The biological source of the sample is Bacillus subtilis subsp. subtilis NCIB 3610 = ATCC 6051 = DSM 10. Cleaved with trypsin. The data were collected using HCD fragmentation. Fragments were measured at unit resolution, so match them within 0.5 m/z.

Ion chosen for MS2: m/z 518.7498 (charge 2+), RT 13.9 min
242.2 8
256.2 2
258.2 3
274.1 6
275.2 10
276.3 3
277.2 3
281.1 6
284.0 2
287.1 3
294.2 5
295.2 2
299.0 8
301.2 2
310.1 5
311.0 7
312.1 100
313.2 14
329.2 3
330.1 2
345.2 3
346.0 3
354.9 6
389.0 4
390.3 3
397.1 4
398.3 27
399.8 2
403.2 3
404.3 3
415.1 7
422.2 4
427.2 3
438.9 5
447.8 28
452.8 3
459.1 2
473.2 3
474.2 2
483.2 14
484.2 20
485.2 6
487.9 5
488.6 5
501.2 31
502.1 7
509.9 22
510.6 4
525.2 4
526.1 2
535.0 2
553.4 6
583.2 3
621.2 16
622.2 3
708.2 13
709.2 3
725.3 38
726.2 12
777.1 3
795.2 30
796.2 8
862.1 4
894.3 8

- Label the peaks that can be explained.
  312.1 y2+; 427.2 y3+; 484.2 y4+; 621.2 y5+; 708.2 y6+; 795.2 y7+; 398.3 y7++; 894.3 y8+; 447.8 y8++; 483.2 y9++; 242.2 b3+; 329.2 b4+; 553.4 b6+; 725.3 b8+; 301.2 a4+; 509.9 parent-H2O++; 485.2 y4+ isotope; 622.2 y5+ isotope; 709.2 y6+ isotope; 726.2 b8+ isotope; 796.2 y7+ isotope

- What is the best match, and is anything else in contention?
  AAVSSHGDHR
Conf.: near certain